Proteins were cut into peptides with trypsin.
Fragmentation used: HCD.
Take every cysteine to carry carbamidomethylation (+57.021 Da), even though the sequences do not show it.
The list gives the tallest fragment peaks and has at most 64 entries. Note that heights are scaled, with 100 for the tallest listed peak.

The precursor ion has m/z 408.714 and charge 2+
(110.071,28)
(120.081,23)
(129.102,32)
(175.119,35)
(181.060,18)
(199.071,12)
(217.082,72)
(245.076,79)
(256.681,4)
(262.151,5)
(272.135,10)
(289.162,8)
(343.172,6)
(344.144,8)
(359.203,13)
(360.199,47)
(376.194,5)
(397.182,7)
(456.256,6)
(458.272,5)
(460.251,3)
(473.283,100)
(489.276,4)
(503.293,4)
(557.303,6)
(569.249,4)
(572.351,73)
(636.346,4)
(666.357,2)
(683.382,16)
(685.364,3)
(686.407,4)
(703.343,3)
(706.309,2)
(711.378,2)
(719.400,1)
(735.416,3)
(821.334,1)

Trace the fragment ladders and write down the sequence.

Precursor m/z 408.714 at 2+ works out to 815.413 Da neutral mass.

The y series is read from the C-terminus and starts from water plus a proton (19.018):
y1 175.119: +156.101 = R
y2 289.162: +114.043 = N
y3 360.199: +71.037 = A
y4 473.283: +113.084 = L/I
y5 572.351: +99.068 = V
Remaining mass between the last y ion and MH+: 244.07 = a gap (could be D + E, or M(+15.99) + P, in either order)

Reading from the N-terminal end, the b series starts at a proton (1.007):
b2 245.076: +244.069 = a gap (could be D + E, or M(+15.99) + P, in either order)
b3 344.144: +99.068 = V

That gives (244.069 Da)VLANR; these steps do not settle the rest. Read L as L or I.

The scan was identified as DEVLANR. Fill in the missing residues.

244.069 = DE (calculated 244.070)
Its calculated mass is 815.414 Da, and the precursor gives 815.413.

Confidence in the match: 0.99
Ion assignments: 175.119 [y1+]; 217.082 [a2+]; 245.076 [b2+]; 272.135 [y2-NH3+]; 289.162 [y2+]; 343.172 [y3-NH3+]; 344.144 [b3+]; 360.199 [y3+]; 456.256 [y4-NH3+]; 473.283 [y4+]; 572.351 [y5+]; 683.382 [y6-H2O+]